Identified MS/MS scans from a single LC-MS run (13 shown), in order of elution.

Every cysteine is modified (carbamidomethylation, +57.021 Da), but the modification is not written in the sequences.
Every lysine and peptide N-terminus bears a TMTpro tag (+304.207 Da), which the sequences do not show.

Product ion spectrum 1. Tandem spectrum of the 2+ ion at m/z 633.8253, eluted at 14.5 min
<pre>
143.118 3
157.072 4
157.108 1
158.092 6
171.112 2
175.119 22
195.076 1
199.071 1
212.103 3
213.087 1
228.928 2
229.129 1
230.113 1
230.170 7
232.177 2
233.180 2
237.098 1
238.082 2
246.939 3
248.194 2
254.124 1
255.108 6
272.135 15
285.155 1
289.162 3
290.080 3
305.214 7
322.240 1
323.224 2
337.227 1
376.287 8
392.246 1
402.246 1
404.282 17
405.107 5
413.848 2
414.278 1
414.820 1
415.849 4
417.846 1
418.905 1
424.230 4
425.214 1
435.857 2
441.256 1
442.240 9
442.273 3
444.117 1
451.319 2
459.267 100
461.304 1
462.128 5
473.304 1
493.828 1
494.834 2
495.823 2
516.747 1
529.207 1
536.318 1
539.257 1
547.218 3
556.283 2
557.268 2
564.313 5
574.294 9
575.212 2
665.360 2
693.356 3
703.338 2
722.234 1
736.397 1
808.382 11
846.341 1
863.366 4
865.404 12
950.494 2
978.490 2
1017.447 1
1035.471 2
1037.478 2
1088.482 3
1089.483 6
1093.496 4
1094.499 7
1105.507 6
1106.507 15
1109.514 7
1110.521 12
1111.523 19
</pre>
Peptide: VCEDGINR - 0.99
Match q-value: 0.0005 | Precursor neutral mass: 1265.636 Da
Peak assignments:
143.118  internal-GI-CO
157.108  y1-H2O
158.092  y1-NH3
171.112  internal-GI
175.119  y1
272.135  y2-NH3
285.155  internal-GIN
289.162  y2
290.080  internal-CE
305.214  tag ion
376.287  a1
402.246  y3
404.282  b1
405.107  internal-CED
441.256  y4-H2O
442.240  y4-NH3
459.267  y4
462.128  internal-CEDG
536.318  a2
556.283  y5-H2O
557.268  y5-NH3
564.313  b2
574.294  y5
665.360  a3
693.356  b3
703.338  y6
808.382  b4
846.341  y7-NH3
863.366  y7
865.404  b5
950.494  a6
978.490  b6

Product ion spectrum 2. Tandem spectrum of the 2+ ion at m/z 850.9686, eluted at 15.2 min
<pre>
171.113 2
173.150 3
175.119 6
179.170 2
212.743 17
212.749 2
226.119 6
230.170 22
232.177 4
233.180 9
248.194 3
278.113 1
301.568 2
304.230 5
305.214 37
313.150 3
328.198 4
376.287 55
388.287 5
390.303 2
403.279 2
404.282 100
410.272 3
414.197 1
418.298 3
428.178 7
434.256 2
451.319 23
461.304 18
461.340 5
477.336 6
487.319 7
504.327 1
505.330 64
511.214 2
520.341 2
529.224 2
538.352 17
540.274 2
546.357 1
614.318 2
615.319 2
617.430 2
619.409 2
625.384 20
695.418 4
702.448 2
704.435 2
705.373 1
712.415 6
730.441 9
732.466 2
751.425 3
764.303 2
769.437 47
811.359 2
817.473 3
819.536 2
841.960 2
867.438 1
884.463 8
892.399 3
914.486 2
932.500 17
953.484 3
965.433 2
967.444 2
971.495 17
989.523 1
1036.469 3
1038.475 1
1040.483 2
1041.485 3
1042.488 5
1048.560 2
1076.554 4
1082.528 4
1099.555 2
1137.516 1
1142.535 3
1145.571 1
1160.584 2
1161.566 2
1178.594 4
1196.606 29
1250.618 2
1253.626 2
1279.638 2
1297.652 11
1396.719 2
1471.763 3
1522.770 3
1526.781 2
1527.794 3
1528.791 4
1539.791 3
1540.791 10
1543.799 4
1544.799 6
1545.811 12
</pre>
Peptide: VTPQSDGSSSK - 0.99
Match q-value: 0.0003 | Precursor neutral mass: 1699.923 Da
Peak assignments:
226.119  internal-PQ
305.214  tag ion
313.150  internal-PQS
376.287  a1
404.282  b1
414.197  internal-TPQS
428.178  internal-PQSD
451.319  y1
477.336  a2
487.319  b2-H2O
505.330  b2
520.341  y2-H2O
538.352  y2
625.384  y3
702.448  a4
712.415  y4
730.441  b4
751.425  y5-H2O
769.437  y5
817.473  b5
841.960  precursor-H2O(2+)
867.438  y6-NH3
884.463  y6
914.486  b6-H2O
932.500  b6
953.484  y7-H2O
971.495  y7
989.523  b7
1048.560  a8
1076.554  b8
1082.528  y8-NH3
1099.555  y8
1145.571  b9-H2O
1178.594  y9-H2O
1196.606  y9
1250.618  b10
1279.638  y10-H2O
1297.652  y10

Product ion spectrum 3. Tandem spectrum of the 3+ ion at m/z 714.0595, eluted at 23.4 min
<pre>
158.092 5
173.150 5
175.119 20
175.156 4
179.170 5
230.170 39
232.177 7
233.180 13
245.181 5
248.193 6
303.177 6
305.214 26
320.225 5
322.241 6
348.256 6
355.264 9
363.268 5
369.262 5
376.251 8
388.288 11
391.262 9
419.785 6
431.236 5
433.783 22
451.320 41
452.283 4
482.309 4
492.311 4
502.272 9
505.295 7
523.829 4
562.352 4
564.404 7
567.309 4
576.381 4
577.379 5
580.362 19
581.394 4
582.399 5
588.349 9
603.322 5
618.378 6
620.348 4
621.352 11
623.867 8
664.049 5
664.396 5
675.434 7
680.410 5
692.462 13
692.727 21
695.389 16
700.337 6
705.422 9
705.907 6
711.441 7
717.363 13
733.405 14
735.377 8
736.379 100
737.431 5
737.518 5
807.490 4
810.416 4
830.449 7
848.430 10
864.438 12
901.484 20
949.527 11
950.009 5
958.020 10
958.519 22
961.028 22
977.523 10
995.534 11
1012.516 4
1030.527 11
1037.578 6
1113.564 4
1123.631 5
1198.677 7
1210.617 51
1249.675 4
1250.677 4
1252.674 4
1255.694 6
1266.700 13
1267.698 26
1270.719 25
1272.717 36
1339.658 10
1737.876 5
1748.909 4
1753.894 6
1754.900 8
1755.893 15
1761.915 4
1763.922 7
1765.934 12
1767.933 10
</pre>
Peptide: KEPM[Oxidation]EALNTAQGAR - 0.90
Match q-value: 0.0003 | Precursor neutral mass: 2139.157 Da
Peak assignments:
158.092  y1-NH3
175.119  y1
303.177  y3
305.214  tag ion
369.262  b1(2+)
431.236  y4
433.783  b2(2+)
482.309  b3(2+)
502.272  y5
603.322  y6
620.348  b5(2+)
692.727  precursor-CH4SO(3+)
700.337  y7-NH3
717.363  y7
737.518  b1
830.449  y8
901.484  y9
1012.516  y10-H2O
1030.527  y10
1113.564  y11-CH4SO
1210.617  y12-CH4SO
1339.658  y13-CH4SO

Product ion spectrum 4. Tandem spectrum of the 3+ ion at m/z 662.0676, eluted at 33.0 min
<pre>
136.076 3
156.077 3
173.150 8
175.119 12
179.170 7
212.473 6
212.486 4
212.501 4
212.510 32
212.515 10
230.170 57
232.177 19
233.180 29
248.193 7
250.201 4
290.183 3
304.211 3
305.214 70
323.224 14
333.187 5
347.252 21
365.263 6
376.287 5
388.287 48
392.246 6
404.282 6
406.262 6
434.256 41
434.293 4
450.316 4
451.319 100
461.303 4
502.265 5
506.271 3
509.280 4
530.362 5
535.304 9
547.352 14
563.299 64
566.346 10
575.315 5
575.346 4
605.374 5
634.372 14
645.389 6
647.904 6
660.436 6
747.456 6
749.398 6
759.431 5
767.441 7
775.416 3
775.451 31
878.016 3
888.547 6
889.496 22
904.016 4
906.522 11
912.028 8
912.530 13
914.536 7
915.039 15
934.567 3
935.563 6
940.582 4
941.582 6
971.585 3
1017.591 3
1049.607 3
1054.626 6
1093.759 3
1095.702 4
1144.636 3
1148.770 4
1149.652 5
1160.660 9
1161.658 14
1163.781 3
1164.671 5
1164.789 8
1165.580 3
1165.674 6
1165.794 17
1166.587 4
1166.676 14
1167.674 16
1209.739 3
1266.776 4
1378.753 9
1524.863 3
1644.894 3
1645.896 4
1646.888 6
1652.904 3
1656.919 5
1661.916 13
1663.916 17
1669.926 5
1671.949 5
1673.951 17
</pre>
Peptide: EEVINKPDK - 0.98
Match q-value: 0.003 | Precursor neutral mass: 1983.181 Da
Peak assignments:
305.214  tag ion
406.262  a1
434.256  b1
434.293  y1-NH3
451.319  y1
535.304  a2
563.299  b2
566.346  y2
605.374  y5(2+)
634.372  a3
645.389  y3-H2O
660.436  internal-INK
747.456  a4
759.431  internal-NKPD
767.441  b8(2+)
775.451  b4
889.496  b5
1095.702  y4
1209.739  y5

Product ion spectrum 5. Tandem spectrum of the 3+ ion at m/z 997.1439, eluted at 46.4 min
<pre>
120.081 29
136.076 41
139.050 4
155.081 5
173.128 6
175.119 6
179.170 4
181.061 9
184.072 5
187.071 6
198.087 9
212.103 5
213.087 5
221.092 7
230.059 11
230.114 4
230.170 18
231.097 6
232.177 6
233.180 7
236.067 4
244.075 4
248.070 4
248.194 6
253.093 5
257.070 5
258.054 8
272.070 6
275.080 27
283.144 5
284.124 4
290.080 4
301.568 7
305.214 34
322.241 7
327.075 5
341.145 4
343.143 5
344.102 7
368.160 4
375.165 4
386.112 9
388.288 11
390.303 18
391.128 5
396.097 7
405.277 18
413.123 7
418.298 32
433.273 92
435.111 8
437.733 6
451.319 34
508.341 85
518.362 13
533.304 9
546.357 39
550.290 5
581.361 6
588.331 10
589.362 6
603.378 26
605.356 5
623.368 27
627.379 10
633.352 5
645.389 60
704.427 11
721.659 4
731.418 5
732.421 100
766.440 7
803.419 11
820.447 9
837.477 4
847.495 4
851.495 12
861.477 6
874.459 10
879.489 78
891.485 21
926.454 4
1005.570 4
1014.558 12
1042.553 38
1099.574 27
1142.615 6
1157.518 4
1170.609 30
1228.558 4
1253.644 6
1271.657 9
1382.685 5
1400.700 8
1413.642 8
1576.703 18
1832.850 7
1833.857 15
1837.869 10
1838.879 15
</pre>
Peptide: QIGEFYGATECNCSIANM[Oxidation]DGK - 0.90
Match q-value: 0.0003 | Precursor neutral mass: 2988.410 Da
Peak assignments:
120.081  imm. F
136.076  imm. Y
187.071  internal-GE
212.103  internal-GAT-H2O
213.087  internal-TE-H2O
221.092  internal-YG
230.059  internal-CS-H2O
230.114  internal-GAT
231.097  internal-TE
248.070  internal-CS
272.070  internal-EC-H2O
275.080  internal-CN
290.080  internal-EC
305.214  tag ion
368.160  internal-FYG
391.128  internal-TEC
405.277  a1
433.273  b1
435.111  internal-CNC
451.319  y1
508.341  y2
518.362  a2
546.357  b2
603.378  b3
605.356  y3-H2O
623.368  y3
704.427  a4
732.421  b4
820.447  y5-CH4SO
851.495  a5
861.477  b5-H2O
879.489  b5
891.485  y6-CH4SO
1014.558  a6
1042.553  b6
1099.574  b7
1142.615  a8
1170.609  b8
1253.644  b9-H2O
1271.657  b9
1382.685  b10-H2O
1400.700  b10

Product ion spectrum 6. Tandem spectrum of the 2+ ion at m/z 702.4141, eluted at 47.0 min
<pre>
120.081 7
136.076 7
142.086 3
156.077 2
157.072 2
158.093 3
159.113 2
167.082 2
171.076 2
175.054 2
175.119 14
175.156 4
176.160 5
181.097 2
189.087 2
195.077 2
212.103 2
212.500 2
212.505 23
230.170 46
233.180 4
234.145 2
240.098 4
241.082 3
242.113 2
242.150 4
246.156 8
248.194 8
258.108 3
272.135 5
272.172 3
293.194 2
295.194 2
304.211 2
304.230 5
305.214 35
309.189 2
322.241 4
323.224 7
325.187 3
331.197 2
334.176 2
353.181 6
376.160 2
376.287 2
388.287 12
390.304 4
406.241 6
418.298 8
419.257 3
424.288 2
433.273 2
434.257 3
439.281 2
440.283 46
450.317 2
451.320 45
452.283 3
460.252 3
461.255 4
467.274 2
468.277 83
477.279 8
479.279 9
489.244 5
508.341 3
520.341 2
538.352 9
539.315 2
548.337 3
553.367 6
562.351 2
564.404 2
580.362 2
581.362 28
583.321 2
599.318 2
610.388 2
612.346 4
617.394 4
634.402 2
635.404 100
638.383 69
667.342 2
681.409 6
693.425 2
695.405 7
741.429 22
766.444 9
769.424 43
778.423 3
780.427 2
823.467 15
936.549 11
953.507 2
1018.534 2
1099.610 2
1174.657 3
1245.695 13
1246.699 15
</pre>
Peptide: YLGMPSK - 0.99
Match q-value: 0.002 | Precursor neutral mass: 1402.814 Da
Peak assignments:
136.076  imm. Y
305.214  tag ion
440.283  a1
451.320  y1
468.277  b1
520.341  y2-H2O
538.352  y2
553.367  a2
581.362  b2
610.388  a3
617.394  y3-H2O
635.404  y3
638.383  b3
741.429  a4
766.444  y4
769.424  b4
823.467  y5
936.549  y6
953.507  b6

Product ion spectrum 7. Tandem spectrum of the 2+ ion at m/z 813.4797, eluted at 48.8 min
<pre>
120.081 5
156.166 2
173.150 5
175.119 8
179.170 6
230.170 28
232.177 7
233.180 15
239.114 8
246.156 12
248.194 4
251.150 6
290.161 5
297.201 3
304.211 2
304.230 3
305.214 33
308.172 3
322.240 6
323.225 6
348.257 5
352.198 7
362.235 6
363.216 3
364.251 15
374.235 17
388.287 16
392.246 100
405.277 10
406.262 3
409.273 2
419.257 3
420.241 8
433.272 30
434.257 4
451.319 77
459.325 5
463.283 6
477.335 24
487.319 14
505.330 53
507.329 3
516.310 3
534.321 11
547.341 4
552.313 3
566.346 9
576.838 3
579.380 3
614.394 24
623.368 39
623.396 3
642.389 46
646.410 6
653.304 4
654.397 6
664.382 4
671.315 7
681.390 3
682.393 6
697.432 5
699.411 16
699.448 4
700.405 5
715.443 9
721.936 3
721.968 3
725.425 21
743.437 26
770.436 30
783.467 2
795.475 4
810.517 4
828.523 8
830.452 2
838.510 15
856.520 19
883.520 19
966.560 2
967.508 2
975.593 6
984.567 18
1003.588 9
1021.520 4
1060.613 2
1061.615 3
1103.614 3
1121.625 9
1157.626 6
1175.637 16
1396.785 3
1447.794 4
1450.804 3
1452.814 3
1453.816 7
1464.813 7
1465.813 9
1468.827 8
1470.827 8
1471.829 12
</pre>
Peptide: SIHTLFGDK - 0.90; SLHTLFGDK - 0.05
I/L variants: identical fragment masses.
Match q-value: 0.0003 | Precursor neutral mass: 1624.945 Da
Peak assignments (best match):
120.081  imm. F
239.114  internal-HT
251.150  internal-IH
305.214  tag ion
352.198  internal-IHT
363.216  b4-H2O(2+)
364.251  a1
392.246  b1
451.319  y1
477.335  a2
487.319  b2-H2O
505.330  b2
552.313  y7-H2O(2+)
566.346  y2
614.394  a3
623.368  y3
642.389  b3
715.443  a4
725.425  b4-H2O
743.437  b4
770.436  y4
828.523  a5
838.510  b5-H2O
856.520  b5
883.520  y5
966.560  y6-H2O
975.593  a6
984.567  y6
1003.588  b6
1060.613  b7
1061.615  b7 iso1
1103.614  y7-H2O
1121.625  y7
1157.626  b8-H2O
1175.637  b8

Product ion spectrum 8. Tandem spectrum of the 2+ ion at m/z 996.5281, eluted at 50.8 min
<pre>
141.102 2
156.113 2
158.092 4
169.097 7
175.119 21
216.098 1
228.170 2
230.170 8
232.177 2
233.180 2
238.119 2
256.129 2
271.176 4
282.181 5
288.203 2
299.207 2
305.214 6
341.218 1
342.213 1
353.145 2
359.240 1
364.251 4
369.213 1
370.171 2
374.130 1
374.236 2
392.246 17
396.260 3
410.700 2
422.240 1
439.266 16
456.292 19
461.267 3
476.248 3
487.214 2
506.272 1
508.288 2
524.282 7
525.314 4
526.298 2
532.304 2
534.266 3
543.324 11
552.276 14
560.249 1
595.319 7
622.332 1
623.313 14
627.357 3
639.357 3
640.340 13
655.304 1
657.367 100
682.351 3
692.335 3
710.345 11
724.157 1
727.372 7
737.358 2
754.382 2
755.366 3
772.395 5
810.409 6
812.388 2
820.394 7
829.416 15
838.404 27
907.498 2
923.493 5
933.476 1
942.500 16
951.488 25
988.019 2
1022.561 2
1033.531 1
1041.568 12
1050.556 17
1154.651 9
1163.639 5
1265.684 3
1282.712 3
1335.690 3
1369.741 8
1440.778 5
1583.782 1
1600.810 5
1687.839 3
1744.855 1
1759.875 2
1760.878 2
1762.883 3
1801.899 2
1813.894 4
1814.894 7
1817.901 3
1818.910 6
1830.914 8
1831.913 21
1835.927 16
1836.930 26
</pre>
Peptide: SCASQLVLGDNSPALR - 0.99
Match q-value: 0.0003 | Precursor neutral mass: 1991.042 Da
Peak assignments:
141.102  internal-PA-CO
158.092  y1-NH3
169.097  internal-PA
175.119  y1
216.098  internal-SQ
238.119  internal-SPA-H2O
256.129  internal-SPA
271.176  y2-NH3
282.181  internal-PAL
288.203  y2
305.214  tag ion
341.218  internal-QLV
342.213  y3-NH3
359.240  y3
364.251  a1
369.213  internal-SPAL
370.171  internal-NSPA
374.130  internal-GDNS
392.246  b1
439.266  y4-NH3
456.292  y4
524.282  a2
525.314  y5-H2O
526.298  y5-NH3
534.266  b2-H2O
543.324  y5
552.276  b2
595.319  a3
623.313  b3
639.357  y6-H2O
640.340  y6-NH3
657.367  y6
682.351  a4
692.335  b4-H2O
710.345  b4
754.382  y7-H2O
755.366  y7-NH3
772.395  y7
810.409  a5
812.388  y8-NH3
820.394  b5-H2O
829.416  y8
838.404  b5
923.493  a6
933.476  b6-H2O
942.500  y9
951.488  b6
988.019  precursor-NH3(2+)
1022.561  a7
1033.531  b7-NH3
1041.568  y10
1050.556  b7
1154.651  y11
1163.639  b8
1265.684  y12-NH3
1282.712  y12
1335.690  b10
1369.741  y13
1440.778  y14
1583.782  y15-NH3
1600.810  y15
1687.839  b14-NH3

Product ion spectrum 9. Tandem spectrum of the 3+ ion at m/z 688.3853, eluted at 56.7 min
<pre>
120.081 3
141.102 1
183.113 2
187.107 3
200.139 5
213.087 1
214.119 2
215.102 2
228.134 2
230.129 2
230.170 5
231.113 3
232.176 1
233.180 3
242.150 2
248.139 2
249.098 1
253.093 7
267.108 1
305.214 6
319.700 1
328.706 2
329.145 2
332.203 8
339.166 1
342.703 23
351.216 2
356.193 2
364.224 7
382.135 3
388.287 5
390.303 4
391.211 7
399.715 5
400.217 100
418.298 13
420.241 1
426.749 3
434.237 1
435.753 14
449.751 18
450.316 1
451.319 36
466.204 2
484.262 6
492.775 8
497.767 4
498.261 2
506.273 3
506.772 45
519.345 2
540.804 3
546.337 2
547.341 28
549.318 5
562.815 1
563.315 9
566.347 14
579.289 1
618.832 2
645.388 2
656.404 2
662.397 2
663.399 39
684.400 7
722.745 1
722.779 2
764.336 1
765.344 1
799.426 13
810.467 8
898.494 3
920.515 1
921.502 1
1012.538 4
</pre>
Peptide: LEHDVNIQFPDK - 0.99
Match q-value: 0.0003 | Precursor neutral mass: 2062.134 Da
Peak assignments:
120.081  imm. F
187.107  internal-DV-CO
200.139  internal-NI-CO
213.087  internal-PD
214.119  internal-VN
215.102  internal-DV
228.134  internal-NI
242.150  internal-IQ
249.098  internal-EH-H2O
253.093  internal-HD
267.108  internal-EH
305.214  tag ion
329.145  internal-DVN
332.203  y3(2+)
342.703  b3(2+)
356.193  internal-NIQ
382.135  internal-EHD
390.303  a1
391.211  b4-H2O(2+)
400.217  b4(2+)
418.298  b1
449.751  b5(2+)
451.319  y1
466.204  internal-HDVN
497.767  b6-H2O(2+)
498.261  b6-NH3(2+)
506.273  y10(3+)
506.772  b6(2+)
519.345  a2
547.341  b2
549.318  y2-NH3
563.315  b7(2+)
566.347  y2
618.832  b8-NH3(2+)
645.388  y3-H2O
656.404  a3
663.399  y3
684.400  b3
799.426  b4
810.467  y4
898.494  b5
920.515  y5-H2O
921.502  y5-NH3
1012.538  b6

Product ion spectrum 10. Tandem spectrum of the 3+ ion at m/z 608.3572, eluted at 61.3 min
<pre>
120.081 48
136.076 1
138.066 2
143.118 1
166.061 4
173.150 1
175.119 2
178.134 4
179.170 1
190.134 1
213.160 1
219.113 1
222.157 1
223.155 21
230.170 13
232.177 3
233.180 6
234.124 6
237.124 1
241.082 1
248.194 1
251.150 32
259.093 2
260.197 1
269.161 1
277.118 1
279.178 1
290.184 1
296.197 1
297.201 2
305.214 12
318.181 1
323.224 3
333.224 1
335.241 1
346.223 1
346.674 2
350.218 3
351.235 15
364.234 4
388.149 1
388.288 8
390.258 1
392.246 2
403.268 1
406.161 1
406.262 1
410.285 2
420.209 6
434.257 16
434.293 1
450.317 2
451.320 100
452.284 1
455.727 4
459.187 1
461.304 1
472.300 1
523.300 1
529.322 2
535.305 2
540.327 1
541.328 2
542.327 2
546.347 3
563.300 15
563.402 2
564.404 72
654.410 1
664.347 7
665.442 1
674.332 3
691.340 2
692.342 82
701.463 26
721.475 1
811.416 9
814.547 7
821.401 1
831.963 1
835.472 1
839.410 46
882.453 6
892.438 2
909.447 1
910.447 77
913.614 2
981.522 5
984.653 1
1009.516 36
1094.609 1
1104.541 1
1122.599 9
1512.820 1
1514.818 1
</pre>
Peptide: EEEFAVLHLK - 0.99
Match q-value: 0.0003 | Precursor neutral mass: 1822.050 Da
Peak assignments:
120.081  imm. F
213.160  internal-VL
219.113  internal-FA
223.155  internal-LH-CO
241.082  internal-EE-H2O
251.150  internal-LH
259.093  internal-EE
277.118  internal-EF
305.214  tag ion
318.181  internal-FAV
350.218  internal-VLH
351.235  y3(2+)
364.234  internal-LHL
388.149  internal-EEF-H2O
406.161  internal-EEF
406.262  a1
434.257  b1
434.293  y1-NH3
451.320  y1
535.305  a2
563.300  b2
564.404  y2
664.347  a3
674.332  b3-H2O
692.342  b3
701.463  y3
811.416  a4
814.547  y4
821.401  b4-H2O
839.410  b4
882.453  a5
892.438  b5-H2O
910.447  b5
913.614  y5
981.522  a6
984.653  y6
1009.516  b6
1094.609  a7
1122.599  b7

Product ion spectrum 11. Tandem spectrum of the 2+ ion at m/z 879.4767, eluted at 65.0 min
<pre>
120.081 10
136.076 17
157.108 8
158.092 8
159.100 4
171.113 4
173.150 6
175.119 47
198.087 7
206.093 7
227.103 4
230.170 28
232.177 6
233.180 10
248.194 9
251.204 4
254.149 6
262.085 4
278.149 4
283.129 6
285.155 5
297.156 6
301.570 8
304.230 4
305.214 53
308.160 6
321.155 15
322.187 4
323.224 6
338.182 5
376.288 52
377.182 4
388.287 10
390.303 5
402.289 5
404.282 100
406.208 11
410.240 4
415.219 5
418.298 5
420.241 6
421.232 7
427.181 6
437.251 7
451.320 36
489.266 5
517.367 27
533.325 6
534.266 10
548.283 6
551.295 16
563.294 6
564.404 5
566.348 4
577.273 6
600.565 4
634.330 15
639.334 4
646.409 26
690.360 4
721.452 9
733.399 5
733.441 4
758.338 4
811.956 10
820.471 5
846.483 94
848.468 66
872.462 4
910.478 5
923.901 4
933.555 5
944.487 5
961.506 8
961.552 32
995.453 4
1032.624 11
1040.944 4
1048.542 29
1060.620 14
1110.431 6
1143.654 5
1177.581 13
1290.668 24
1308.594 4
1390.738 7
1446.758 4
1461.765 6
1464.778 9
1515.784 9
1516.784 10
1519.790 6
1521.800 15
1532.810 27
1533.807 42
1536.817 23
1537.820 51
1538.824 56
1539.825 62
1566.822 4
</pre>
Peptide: VLESDLVM[Oxidation]NVYR - 0.99
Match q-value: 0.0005 | Precursor neutral mass: 1756.939 Da
Peak assignments:
136.076  imm. Y
157.108  y1-H2O
158.092  y1-NH3
175.119  y1
305.214  tag ion
321.155  y2-NH3
338.182  y2
376.288  a1
377.182  internal-NVY
404.282  b1
415.219  internal-SDLV
437.251  y3
517.367  b2
534.266  y4-NH3
551.295  y4
634.330  y5-CH4SO
646.409  b3
733.399  y6-CH4SO
733.441  b4
820.471  a5
846.483  y7-CH4SO
848.468  b5
910.478  y7
933.555  a6
961.506  y8-CH4SO
961.552  b6
1032.624  a7
1048.542  y9-CH4SO
1060.620  b7
1143.654  b8-CH4SO
1177.581  y10-CH4SO
1290.668  y11-CH4SO

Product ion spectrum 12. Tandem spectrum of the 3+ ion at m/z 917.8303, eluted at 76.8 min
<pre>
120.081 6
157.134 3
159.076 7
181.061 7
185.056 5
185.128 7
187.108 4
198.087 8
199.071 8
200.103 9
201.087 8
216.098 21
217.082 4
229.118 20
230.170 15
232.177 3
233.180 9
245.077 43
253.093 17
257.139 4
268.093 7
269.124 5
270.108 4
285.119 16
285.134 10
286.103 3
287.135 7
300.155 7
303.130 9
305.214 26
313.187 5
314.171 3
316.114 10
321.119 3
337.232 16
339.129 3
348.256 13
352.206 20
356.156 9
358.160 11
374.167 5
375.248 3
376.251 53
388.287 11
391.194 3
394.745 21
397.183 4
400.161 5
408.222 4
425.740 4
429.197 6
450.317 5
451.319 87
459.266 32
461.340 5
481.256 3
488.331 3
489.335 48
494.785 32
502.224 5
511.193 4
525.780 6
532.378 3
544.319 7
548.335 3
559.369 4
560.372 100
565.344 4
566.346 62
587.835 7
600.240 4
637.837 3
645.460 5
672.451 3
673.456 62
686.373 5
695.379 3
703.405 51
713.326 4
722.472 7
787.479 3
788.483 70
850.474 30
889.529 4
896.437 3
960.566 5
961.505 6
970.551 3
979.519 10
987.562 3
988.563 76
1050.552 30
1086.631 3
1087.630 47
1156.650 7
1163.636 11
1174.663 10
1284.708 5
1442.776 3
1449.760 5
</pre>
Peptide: ALALDEAVSQSAQIAEFHDK - 0.99
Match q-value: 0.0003 | Precursor neutral mass: 2750.469 Da
Peak assignments:
120.081  imm. F
157.134  internal-LA-CO
159.076  internal-SA
185.128  internal-LA
187.108  internal-VS
198.087  internal-SQ-H2O
200.103  internal-AQ
201.087  internal-EA
216.098  internal-SQ
217.082  internal-DE-CO
229.118  internal-LD
245.077  internal-DE
253.093  internal-HD
257.139  internal-FH-CO
269.124  internal-QSA-H2O
285.119  internal-SQS-H2O
285.134  internal-FH
287.135  internal-QSA
300.155  internal-ALD
303.130  internal-SQS
305.214  tag ion
313.187  internal-AQI
314.171  internal-IAE
316.114  internal-DEA
348.256  a1
352.206  y3(2+)
358.160  internal-LDE
374.167  internal-SQSA
376.251  b1
400.161  internal-FHD
425.740  y4(2+)
429.197  internal-ALDE
451.319  y1
461.340  a2
481.256  y5-H2O(2+)
489.335  b2
525.780  y6(2+)
532.378  a3
548.335  y2-H2O
560.372  b3
566.346  y2
637.837  y8-NH3(2+)
645.460  a4
673.456  b4
686.373  y3-NH3
703.405  y3
788.483  b5
850.474  y4
960.566  a7
961.505  y5-H2O
970.551  b7-H2O
979.519  y5
988.563  b7
1050.552  y6
1087.630  b8
1156.650  b9-H2O
1163.636  y7
1174.663  b9
1284.708  b10-H2O
1442.776  b12-H2O
1449.760  y10

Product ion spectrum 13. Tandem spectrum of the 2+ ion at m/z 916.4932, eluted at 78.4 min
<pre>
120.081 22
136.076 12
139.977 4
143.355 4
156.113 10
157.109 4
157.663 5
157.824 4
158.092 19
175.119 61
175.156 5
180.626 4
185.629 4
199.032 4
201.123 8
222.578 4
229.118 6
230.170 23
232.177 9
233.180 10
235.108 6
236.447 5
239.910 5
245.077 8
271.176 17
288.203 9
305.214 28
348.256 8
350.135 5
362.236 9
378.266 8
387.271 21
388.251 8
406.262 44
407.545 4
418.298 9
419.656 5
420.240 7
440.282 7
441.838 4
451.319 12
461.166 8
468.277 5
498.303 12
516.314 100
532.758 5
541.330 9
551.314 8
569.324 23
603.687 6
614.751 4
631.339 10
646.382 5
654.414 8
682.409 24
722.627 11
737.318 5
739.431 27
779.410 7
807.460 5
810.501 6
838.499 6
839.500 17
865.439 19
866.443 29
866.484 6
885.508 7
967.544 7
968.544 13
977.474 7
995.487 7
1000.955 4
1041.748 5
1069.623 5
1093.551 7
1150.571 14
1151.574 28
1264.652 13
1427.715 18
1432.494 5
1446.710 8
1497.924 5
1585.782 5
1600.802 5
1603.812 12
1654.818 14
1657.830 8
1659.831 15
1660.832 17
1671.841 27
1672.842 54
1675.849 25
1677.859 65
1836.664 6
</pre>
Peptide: TYLGVESFDEVLR - 0.99
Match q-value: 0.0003 | Precursor neutral mass: 1830.972 Da
Peak assignments:
120.081  imm. F
136.076  imm. Y
157.109  y1-H2O
158.092  y1-NH3
175.119  y1
201.123  internal-VE-CO
229.118  internal-VE
235.108  internal-SF
245.077  internal-DE
271.176  y2-NH3
288.203  y2
305.214  tag ion
350.135  internal-SFD
378.266  a1
387.271  y3
406.262  b1
498.303  y4-H2O
516.314  y4
541.330  a2
551.314  b2-H2O
569.324  b2
631.339  y5
654.414  a3
682.409  b3
739.431  b4
810.501  a5
838.499  b5
865.439  y7
967.544  b6
1093.551  y9
1150.571  y10

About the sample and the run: The sample was taken from Rattus norvegicus. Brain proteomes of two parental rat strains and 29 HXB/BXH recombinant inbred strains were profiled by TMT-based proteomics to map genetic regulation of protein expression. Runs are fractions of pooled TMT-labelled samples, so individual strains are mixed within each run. Sample conditions: material: whole brain. Protease for the digest: trypsin. These are HCD spectra acquired on Orbitrap Fusion.